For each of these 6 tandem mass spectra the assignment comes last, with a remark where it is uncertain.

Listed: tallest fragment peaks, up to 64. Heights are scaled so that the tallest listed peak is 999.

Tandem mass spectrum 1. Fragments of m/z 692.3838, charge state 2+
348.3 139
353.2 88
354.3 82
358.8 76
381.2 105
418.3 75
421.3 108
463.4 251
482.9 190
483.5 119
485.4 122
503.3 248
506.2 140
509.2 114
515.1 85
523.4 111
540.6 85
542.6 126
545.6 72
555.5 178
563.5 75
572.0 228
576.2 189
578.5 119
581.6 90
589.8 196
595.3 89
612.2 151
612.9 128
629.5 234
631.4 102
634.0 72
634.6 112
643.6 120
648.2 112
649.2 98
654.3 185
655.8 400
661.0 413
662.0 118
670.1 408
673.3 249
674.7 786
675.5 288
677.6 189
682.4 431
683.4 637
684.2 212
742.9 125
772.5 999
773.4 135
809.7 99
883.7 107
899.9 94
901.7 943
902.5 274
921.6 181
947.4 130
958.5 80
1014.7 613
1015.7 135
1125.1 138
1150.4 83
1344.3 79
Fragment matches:
y_7	772.5
y_8	901.7
precursor-H2O^2	683.4
y_9	1014.7
y_8+i	902.5
y_4	463.4
y_10^2	572.0
y_5	576.2
b_9	921.6
b_6	612.2
y_3	348.3
y_7+i	773.4
y_9+i	1015.7
b_5	483.5
b_6-NH3	595.3
b_4-NH3	353.2
Hits: {"GALQIQ(deam)PVLDNSK": 0.99}
Modified residues: deamidation on Q6 | Elemental formula: C60H102N16O21 | Precursor error: +9.0 ppm | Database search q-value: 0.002

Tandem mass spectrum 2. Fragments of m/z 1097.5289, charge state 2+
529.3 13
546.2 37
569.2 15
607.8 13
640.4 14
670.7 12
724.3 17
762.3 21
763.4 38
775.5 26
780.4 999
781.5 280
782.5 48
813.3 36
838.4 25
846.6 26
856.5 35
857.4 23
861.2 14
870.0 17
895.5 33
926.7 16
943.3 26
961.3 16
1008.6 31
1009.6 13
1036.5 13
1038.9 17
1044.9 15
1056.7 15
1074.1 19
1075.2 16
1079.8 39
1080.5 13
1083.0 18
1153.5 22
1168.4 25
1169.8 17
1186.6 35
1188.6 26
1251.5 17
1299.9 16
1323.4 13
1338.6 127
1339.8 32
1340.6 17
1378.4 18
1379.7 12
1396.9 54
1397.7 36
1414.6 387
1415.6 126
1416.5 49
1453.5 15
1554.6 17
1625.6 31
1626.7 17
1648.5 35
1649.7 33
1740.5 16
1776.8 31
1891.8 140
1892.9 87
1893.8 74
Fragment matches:
y_7	780.4
b_14	1414.6
y_7+i	781.5
b_19	1891.8
y_13	1338.6
b_14+i	1415.6
b_19+i	1892.9
y_7-NH3	763.4
y_5	546.2
y_16^2	813.3
b_8	856.5
b_16	1648.5
b_12	1186.6
b_16+i	1649.7
y_8	895.5
y_16	1625.6
y_9	1008.6
b_18	1776.8
b_9	943.3
b_12-H2O	1168.4
b_8-H2O	838.4
b_8+i	857.4
y_7-H2O	762.3
y_16+i	1626.7
y_9+i	1009.6
Hits: {"LINIDATDSGGELDPHGADQR": 0.99}
Modified residues: none | Elemental formula: C90H144N28O36 | Precursor error: +6.1 ppm | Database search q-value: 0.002

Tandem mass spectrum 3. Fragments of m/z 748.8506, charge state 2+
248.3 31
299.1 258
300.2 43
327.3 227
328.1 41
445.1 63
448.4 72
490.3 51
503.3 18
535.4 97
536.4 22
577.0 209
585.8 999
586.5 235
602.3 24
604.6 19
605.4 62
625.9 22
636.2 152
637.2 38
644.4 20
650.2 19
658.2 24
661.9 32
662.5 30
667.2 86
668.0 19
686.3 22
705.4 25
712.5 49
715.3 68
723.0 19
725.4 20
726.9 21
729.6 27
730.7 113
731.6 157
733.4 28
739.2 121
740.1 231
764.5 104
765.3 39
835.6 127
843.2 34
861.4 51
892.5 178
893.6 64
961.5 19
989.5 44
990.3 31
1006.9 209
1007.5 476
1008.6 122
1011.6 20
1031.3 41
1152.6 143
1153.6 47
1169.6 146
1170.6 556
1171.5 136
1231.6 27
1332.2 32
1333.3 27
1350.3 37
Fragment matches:
y_11^2	585.8
y_11	1170.6
y_10	1007.5
a_2	299.1
precursor-H2O^2	740.1
b_2	327.3
y_11-H2O^2	577.0
y_9	892.5
y_11-H2O	1152.6
y_11+i	1171.5
y_8	835.6
y_10+i	1008.6
y_7	764.5
y_5	535.4
y_4	448.4
b_6-H2O	715.3
y_9+i	893.6
b_4	605.4
b_3	490.3
b_7	861.4
y_7+i	765.3
y_2	248.3
b_6	733.4
b_11-H2O	1231.6
a_6	705.4
y_5+i	536.4
b_5-H2O	644.4
Hits: {"YYYN(deam)GAQTSSITK": 0.99}
Modified residues: deamidation on N4 | Elemental formula: C67H97N15O24 | Precursor error: +2.4 ppm | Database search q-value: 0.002

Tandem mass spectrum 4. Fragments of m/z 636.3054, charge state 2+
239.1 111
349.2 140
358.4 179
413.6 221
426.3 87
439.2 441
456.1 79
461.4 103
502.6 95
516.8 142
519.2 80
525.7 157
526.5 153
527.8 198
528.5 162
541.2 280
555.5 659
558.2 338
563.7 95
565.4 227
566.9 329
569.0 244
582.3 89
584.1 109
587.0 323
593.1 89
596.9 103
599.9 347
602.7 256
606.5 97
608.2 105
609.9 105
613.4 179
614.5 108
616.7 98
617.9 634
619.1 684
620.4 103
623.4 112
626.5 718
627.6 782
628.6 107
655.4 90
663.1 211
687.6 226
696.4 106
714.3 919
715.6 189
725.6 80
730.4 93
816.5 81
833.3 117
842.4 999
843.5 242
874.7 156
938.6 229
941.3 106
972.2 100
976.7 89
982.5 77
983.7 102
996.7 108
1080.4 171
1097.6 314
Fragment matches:
y_6	842.4
y_5	714.3
precursor-H2O^2	627.6
y_3	439.2
b_5	558.2
b_9	1097.6
b_5-NH3	541.2
y_6+i	843.5
b_9-NH3	1080.4
b_7	833.3
Hits: {"NSN(deam)IQFQYTR": 0.60, "N(deam)SNIQFQYTR": 0.35}
Localization is not certain.

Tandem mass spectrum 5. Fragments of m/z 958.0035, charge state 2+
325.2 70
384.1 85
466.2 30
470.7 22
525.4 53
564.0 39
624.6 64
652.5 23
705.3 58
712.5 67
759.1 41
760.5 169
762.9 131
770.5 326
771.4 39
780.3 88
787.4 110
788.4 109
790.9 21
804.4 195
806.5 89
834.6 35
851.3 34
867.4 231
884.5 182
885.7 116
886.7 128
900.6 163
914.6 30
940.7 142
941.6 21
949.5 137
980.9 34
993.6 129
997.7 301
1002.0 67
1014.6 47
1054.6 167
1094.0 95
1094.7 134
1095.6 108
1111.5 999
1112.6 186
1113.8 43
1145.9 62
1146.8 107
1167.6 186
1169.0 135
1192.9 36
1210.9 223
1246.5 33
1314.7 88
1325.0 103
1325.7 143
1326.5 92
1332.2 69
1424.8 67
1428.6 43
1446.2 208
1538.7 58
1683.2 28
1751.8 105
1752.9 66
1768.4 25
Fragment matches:
y_11	1111.5
y_7	770.5
y_9	997.7
y_8-NH3	867.4
b_7	804.4
y_11+i	1112.6
y_8	884.5
y_10	1054.6
y_11-NH3	1094.7
y_8+i	885.7
b_7-NH3	787.4
y_11-NH3+i	1095.6
y_13	1325.0
b_13-NH3	1314.7
y_14^2	712.5
b_6	705.3
b_10-NH3	1014.6
b_14-NH3	1428.6
y_7+i	771.4
Hits: {"VNYDVNVGGLNGENPILK": 0.99}
Modified residues: none | Elemental formula: C84H135N23O28 | Precursor error: +4.0 ppm | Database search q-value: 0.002

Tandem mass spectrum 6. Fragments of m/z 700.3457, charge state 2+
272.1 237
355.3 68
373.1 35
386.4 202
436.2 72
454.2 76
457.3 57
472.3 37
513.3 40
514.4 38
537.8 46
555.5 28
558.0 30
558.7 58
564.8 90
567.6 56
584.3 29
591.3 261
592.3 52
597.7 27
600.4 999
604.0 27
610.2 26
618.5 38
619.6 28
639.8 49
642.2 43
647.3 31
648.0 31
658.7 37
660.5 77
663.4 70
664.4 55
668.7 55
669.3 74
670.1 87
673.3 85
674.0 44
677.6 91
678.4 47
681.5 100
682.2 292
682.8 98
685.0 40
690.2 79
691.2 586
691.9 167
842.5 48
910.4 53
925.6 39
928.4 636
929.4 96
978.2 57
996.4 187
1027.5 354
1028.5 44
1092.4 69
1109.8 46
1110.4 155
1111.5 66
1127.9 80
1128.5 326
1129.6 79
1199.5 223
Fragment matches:
y_12^2	600.4
y_9	928.4
precursor-H2O^2	691.2
y_10	1027.5
y_11	1128.5
y_12-H2O^2	591.3
y_2 or b_3	272.1
y_12	1199.5
b_11-H2O	996.4
b_12-H2O or y_11-H2O	1110.4
y_9+i	929.4
y_11^2	564.8
y_6	673.3
y_11+i	1129.6
b_5-H2O	454.2
b_4-H2O	355.3
y_4	457.3
y_9-H2O	910.4
y_10+i	1028.5
b_5	472.3
b_4	373.1
Hits: {"TVATVD(-h2o)GTDTANPR": 0.55, "TVATVDGT(-h2o)DTANPR": 0.25}
Localization is not certain.

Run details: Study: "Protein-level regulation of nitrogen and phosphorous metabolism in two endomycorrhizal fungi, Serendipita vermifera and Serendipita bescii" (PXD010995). Sample from Serendipita vermifera MAFF 305830. Protein cleavage by trypsin. MS2 resolution: low (0.5 m/z tolerance).